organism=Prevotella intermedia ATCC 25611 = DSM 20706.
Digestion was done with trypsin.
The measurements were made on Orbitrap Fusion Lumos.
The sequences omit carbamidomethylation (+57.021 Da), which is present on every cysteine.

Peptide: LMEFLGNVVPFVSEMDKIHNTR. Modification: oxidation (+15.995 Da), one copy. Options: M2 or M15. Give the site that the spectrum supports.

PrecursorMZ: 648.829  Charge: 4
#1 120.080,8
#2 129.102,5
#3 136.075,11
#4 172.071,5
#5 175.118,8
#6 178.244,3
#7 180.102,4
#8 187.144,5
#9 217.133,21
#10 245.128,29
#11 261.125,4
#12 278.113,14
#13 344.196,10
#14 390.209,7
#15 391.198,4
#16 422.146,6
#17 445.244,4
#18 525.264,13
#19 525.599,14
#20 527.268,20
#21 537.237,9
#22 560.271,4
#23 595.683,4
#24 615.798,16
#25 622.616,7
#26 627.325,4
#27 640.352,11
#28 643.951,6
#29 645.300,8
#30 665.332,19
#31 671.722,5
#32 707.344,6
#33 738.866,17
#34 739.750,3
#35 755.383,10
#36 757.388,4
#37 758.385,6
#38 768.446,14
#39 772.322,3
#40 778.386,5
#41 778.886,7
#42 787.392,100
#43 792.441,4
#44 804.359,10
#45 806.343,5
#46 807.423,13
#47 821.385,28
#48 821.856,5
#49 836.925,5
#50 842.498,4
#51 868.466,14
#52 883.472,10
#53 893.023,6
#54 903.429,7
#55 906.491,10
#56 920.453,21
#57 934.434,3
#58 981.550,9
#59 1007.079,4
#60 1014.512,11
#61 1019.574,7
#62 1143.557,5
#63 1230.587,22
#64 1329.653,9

The ion evidence from b7 at 821.385, b8 at 920.453 and y10 at 1230.587 matches a modified M2 and not a modification on M15. Localized to M2: LM[+15.9949]EFLGNVVPFVSEMDKIHNTR.

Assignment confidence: 99%
What each peak is: 120.080 = Imm-F; 172.071 = internal GN; 175.118 = y1; 217.133 = internal PF-CO; 245.128 = internal PF; 261.125 = b2; 344.196 = internal VPF; 390.209 = y3; 525.264 = y13+++; 525.599 = y13+++ 13C; 527.268 = y4; 537.237 = b4; 560.271 = internal PFVSE; 615.798 = y10++; 640.352 = y5; 665.332 = y11++; 707.344 = b6; 738.866 = y12++; 757.388 = b7-CH4SO; 768.446 = y6; 778.386 = y13-H2O++; 778.886 = y13-NH3++; 787.392 = y13++; 804.359 = b7-NH3; 821.385 = b7; 836.925 = y14++; 883.472 = y7; 903.429 = b8-NH3; 920.453 = b8; 1014.512 = y8; 1143.557 = y9; 1230.587 = y10; 1329.653 = y11
Looks chimeric with: YNLVDFELGVK/2 at m/z 648.84, with 278.113 = b2; 391.198 = b3; 807.423 = y7; 906.491 = y8; 1019.574 = y9